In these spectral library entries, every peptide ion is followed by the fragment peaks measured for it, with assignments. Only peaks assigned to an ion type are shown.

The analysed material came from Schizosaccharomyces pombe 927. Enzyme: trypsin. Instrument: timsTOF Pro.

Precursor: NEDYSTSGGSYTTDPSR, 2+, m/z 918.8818
- peak(245.078, 4) "ED internal"
- peak(279.099, 5) "DY internal"
- peak(359.118, 43) "b3"
- peak(359.202, 39) "y3"
- peak(474.229, 10) "y4"
- peak(505.156, 10) "b4-NH3"
- peak(522.187, 25) "b4"
- peak(575.282, 15) "y5"
- peak(609.219, 14) "b5"
- peak(676.326, 34) "y6"
- peak(692.248, 10) "b6-H2O"
- peak(739.819, 8) "y14^2"
- peak(797.287, 8) "b7"
- peak(839.392, 13) "y7"
- peak(909.868, 9) "precursor-H2O^2"
- peak(911.339, 7) "b9"
- peak(926.428, 7) "y8"
- peak(927.428, 8) "y8 isotope"
- peak(983.452, 8) "y9"
- peak(1040.469, 31) "y10"
- peak(1127.498, 8) "y11"
- peak(1228.547, 6) "y12"
- peak(1315.580, 25) "y13"
- peak(1836.757, 100) "precursor"
Reliability: 0.99

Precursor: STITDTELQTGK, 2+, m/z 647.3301
- peak(284.161, 23) "b3-H2O"
- peak(305.181, 7) "y3"
- peak(403.223, 10) "b4"
- peak(415.232, 3) "y4-H2O"
- peak(416.219, 7) "y4-NH3"
- peak(431.218, 4) "TITD internal"
- peak(433.243, 7) "y4"
- peak(447.172, 8) "TDTE internal"
- peak(459.208, 9) "DTEL internal"
- peak(472.240, 9) "TELQ internal"
- peak(546.327, 27) "y5"
- peak(675.378, 19) "y6"
- peak(748.349, 4) "b7"
- peak(776.414, 31) "y7"
- peak(873.427, 5) "y8-H2O"
- peak(891.444, 37) "y8"
- peak(974.472, 13) "y9-H2O"
- peak(992.493, 100) "y9"
- peak(1105.582, 11) "y10"
- peak(1106.578, 12) "y10 isotope"
Reliability: 0.99